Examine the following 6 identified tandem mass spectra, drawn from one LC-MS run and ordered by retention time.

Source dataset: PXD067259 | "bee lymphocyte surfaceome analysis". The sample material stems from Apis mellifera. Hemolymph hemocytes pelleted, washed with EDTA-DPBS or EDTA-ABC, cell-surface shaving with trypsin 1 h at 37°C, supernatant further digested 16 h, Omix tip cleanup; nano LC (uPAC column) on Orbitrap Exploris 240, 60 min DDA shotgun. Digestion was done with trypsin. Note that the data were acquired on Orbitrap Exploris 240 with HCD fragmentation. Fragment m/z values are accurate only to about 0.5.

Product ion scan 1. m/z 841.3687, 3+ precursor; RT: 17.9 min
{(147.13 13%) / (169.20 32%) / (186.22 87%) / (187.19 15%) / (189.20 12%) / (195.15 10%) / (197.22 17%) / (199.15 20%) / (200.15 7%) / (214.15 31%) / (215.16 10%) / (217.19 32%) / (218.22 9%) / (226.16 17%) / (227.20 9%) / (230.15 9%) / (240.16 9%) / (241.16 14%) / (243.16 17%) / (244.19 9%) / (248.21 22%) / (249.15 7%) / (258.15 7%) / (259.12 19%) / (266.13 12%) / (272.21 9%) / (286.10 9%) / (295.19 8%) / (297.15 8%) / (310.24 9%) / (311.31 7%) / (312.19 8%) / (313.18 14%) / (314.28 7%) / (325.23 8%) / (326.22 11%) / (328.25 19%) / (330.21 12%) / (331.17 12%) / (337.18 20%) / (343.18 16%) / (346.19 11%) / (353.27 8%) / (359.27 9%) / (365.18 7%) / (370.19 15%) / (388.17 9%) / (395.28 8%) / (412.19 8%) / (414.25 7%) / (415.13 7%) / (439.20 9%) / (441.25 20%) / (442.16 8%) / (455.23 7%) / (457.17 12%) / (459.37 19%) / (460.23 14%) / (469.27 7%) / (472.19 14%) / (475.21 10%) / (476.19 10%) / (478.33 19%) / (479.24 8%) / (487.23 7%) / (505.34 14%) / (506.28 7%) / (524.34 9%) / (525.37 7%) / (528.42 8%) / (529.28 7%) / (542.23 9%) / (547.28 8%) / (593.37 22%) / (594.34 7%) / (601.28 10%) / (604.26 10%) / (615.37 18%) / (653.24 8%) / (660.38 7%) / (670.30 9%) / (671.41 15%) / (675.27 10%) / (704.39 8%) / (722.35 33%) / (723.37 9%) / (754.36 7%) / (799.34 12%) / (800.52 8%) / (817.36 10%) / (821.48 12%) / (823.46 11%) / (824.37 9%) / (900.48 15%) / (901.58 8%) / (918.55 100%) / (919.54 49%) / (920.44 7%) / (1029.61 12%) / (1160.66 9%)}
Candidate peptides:
#1 NVEEESEISESENQPVEDTETK, 0.99
Modified residues: none
Calculated monoisotopic mass: 2521.0827 Da
Backbone bonds with an ion: 14 of 21
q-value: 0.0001
Organism: Apis mellifera
Matched peaks: y1+ at 147.13; a2+ at 186.22; y3++ at 189.20; b2+ at 214.15; y2-H2O+ at 230.15; y2+ at 248.21; y5++ at 297.15; b3-H2O+ at 325.23; b3-NH3+ at 326.22; b3+ at 343.18; y3-H2O+ at 359.27; b4-NH3+ at 455.23; b4+ at 472.19; y4+ at 478.33; y4+ M+1 at 479.24; y5+ at 593.37; y5+ M+1 at 594.34; b5+ at 601.28; a6+ at 660.38; b6-H2O+ at 670.30; y6-H2O+ at 704.39; y6+ at 722.35; y6+ M+1 at 723.37; b7-H2O+ at 799.34; b7-H2O+ M+1 at 800.52; b7+ at 817.36; y7+ at 821.48; y8-H2O+ at 900.48; y8-H2O+ M+1 at 901.58; y8+ at 918.55; y8+ M+1 at 919.54; y10+ at 1160.66

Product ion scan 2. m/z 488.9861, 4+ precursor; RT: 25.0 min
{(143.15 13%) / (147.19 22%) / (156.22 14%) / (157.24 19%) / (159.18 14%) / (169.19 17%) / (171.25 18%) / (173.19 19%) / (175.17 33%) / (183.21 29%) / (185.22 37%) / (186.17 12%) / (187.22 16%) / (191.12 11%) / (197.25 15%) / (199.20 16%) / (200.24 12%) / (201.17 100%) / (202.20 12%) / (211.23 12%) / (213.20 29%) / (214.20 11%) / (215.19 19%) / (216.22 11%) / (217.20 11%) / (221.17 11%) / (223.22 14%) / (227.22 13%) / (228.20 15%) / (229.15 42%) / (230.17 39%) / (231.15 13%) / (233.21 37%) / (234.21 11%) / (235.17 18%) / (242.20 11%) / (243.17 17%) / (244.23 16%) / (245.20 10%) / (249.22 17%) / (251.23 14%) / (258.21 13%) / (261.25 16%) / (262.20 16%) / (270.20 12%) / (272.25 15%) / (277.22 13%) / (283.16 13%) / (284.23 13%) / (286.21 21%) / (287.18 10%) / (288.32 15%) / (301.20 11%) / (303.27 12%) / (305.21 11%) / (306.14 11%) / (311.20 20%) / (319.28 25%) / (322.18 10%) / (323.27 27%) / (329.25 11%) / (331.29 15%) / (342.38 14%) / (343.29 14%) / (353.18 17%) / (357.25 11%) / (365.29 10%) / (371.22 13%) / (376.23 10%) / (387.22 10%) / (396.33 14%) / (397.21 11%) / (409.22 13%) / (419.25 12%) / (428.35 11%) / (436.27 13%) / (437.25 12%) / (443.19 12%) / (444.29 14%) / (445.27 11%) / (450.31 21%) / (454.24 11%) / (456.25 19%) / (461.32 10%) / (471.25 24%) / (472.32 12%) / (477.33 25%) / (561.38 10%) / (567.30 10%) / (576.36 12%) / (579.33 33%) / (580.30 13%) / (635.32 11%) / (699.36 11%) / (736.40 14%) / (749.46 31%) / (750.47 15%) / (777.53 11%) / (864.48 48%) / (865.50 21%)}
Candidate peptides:
#1 DLANHIVEFSQDQHGSR, 0.95
Modified residues: none
Calculated monoisotopic mass: 1951.9137 Da
Backbone bonds with an ion: 6 of 16
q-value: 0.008
Organism: Apis mellifera
Matched peaks: y1+ at 175.17; a2+ at 201.17; b2+ at 229.15; y2+ at 262.20; y3+ at 319.28; y4+ at 456.25; y6+ at 699.36; b13++ at 749.46

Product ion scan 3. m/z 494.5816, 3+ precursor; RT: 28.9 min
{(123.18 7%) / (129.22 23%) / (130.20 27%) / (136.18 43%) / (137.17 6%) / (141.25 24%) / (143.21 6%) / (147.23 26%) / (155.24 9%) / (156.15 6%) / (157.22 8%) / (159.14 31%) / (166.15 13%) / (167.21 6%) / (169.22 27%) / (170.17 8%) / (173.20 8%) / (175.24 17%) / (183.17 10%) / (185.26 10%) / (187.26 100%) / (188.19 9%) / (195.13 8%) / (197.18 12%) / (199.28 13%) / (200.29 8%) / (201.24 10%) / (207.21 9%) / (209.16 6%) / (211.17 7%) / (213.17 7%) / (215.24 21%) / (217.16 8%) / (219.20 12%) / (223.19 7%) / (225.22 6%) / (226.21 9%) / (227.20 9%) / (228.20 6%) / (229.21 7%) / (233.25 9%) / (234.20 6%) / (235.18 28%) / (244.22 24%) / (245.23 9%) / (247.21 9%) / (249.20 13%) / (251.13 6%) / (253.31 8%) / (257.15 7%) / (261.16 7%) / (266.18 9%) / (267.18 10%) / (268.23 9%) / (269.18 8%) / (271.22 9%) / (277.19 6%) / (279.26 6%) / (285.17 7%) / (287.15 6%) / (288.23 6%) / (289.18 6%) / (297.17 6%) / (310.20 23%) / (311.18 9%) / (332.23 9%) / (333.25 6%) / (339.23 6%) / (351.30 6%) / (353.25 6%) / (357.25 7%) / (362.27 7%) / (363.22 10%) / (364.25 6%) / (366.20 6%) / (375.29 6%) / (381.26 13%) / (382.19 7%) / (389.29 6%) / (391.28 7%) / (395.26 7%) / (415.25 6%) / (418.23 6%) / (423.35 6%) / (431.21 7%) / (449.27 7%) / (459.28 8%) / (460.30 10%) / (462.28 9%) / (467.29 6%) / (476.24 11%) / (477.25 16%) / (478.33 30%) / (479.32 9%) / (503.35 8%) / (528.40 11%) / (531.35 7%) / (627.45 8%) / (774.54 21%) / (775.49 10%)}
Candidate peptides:
#1 APPHQWTWPAYK, 0.99
Modified residues: none
Calculated monoisotopic mass: 1480.7252 Da
Backbone bonds with an ion: 7 of 11
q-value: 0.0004
Organism: Apis mellifera
Matched peaks: immonium Y at 136.18; y1+ at 147.23; immonium W at 159.14; b2+ at 169.22; b3+ at 266.18; y2+ at 310.20; y3-H2O+ at 363.22; y3+ at 381.26; y4-H2O+ at 460.30; y7++ at 476.24; y4+ at 478.33; y4+ M+1 at 479.32; b5+ at 531.35

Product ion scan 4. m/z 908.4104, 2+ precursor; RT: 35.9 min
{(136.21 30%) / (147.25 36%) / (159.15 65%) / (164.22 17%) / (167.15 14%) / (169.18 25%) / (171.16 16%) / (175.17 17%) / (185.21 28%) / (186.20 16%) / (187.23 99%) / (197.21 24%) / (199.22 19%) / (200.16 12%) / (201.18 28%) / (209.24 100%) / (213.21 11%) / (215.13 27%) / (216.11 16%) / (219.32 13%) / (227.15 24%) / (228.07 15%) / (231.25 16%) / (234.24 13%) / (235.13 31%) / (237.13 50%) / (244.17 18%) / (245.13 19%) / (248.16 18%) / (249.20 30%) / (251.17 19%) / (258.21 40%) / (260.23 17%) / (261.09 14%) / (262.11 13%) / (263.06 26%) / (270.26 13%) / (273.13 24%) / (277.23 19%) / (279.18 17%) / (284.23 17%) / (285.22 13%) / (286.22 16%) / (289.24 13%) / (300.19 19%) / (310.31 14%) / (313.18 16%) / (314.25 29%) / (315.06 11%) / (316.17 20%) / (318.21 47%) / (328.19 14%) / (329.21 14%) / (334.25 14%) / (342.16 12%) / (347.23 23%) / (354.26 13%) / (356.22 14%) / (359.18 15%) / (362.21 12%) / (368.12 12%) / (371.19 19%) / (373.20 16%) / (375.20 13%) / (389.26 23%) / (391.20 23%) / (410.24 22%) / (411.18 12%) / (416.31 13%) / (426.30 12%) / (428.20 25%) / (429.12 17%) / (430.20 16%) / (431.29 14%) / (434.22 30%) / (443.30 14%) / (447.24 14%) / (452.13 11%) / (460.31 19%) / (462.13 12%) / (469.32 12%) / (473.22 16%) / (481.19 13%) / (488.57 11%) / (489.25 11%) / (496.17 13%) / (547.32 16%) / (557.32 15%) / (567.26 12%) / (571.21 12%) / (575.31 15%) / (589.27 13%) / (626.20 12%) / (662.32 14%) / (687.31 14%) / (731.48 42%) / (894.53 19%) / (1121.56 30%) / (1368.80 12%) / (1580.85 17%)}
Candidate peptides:
#1 SVMMFVDTNEDISAEK, 0.99
Modified residues: none
Calculated monoisotopic mass: 1814.8067 Da
Backbone bonds with an ion: 8 of 15
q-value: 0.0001
Organism: Apis mellifera
Matched peaks: y1+ at 147.25; a2+ at 159.15; b2-H2O+ at 169.18; b2+ at 187.23; y2-H2O+ at 258.21; b3-H2O+ at 300.19; b3+ at 318.21; y3-H2O+ at 329.21; y3+ at 347.23; y4-H2O+ at 416.31; y4+ at 434.22; y5+ at 547.32; y6+ at 662.32; y10+ at 1121.56

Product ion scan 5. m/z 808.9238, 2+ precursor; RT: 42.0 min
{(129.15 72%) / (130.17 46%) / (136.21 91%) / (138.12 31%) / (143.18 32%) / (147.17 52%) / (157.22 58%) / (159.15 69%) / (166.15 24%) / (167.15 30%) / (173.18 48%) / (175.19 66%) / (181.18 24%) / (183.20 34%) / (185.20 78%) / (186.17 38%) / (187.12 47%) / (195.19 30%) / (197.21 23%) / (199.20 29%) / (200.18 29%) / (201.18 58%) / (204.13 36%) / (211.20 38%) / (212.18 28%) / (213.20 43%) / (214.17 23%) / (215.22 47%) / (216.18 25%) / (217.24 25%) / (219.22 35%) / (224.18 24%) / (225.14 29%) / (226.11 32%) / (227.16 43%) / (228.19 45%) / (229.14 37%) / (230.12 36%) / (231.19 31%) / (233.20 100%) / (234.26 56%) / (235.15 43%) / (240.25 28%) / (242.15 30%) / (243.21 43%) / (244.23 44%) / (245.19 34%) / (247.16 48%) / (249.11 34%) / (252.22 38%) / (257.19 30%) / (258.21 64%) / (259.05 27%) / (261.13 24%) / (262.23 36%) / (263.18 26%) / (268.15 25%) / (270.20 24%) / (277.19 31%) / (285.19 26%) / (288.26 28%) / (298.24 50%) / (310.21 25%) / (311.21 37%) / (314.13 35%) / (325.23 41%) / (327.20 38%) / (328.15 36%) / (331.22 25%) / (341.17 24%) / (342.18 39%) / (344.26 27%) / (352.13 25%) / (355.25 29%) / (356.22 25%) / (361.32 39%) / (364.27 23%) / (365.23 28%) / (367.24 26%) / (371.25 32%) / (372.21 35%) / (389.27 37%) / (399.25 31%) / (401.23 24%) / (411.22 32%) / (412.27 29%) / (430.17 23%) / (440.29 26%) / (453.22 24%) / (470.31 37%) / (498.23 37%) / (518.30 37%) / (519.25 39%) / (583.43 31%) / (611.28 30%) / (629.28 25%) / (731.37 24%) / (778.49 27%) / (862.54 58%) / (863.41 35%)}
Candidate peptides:
#1 FVNHLVELFENQK, 0.90
Modified residues: none
Calculated monoisotopic mass: 1615.8358 Da
Backbone bonds with an ion: 8 of 12
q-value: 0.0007
Organism: Apis mellifera
Matched peaks: y1+ at 147.17; a2+ at 219.22; b2+ at 247.16; b3-NH3+ at 344.26; b3+ at 361.32; y3+ at 389.27; b4+ at 498.23; y4+ at 518.30; b5+ at 611.28; y6+ at 778.49

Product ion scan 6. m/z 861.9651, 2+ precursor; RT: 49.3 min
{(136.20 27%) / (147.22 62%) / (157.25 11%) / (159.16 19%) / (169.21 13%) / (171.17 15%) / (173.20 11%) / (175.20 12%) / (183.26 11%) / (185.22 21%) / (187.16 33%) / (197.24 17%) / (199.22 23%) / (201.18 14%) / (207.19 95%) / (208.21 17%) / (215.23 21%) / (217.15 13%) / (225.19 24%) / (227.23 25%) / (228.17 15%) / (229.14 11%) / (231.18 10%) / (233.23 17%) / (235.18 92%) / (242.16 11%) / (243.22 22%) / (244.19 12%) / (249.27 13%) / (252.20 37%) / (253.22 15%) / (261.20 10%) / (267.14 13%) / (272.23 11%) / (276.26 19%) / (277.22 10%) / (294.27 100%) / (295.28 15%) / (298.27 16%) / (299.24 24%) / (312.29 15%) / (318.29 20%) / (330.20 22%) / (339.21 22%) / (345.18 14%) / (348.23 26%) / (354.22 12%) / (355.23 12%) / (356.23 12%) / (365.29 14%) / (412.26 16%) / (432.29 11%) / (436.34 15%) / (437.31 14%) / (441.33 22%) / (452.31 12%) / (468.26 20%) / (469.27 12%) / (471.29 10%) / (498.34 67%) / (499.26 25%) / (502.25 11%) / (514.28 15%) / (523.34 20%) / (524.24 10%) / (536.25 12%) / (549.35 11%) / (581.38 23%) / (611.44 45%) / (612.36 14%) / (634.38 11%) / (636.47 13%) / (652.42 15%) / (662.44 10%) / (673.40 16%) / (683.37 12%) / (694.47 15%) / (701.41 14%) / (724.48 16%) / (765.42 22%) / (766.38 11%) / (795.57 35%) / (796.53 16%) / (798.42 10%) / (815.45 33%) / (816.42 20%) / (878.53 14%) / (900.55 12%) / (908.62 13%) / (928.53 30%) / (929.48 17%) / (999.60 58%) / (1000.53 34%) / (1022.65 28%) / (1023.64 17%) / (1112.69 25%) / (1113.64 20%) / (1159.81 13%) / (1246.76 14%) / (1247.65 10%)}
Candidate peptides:
#1 SFIESHNIAIIGFFK, 0.99
Modified residues: none
Calculated monoisotopic mass: 1721.9141 Da
Backbone bonds with an ion: 13 of 14
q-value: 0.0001
Organism: Apis mellifera
Matched peaks: y1+ at 147.22; a2+ at 207.19; b2-H2O+ at 217.15; b2+ at 235.18; y2-H2O+ at 276.26; y2+ at 294.27; b3-H2O+ at 330.20; b3+ at 348.23; y3+ at 441.33; y4+ at 498.34; y4+ M+1 at 499.26; y5+ at 611.44; y5+ M+1 at 612.36; a6+ at 673.40; b6-H2O+ at 683.37; b6+ at 701.41; y6+ at 724.48; y7+ at 795.57; y7+ M+1 at 796.53; b7-NH3+ at 798.42; b7+ at 815.45; b7+ M+1 at 816.42; y8+ at 908.62; b8+ at 928.53; b8+ M+1 at 929.48; b9+ at 999.60; b9+ M+1 at 1000.53; y9+ at 1022.65; y9+ M+1 at 1023.64; b10+ at 1112.69; b10+ M+1 at 1113.64; y10+ at 1159.81; y11+ at 1246.76; y11+ M+1 at 1247.65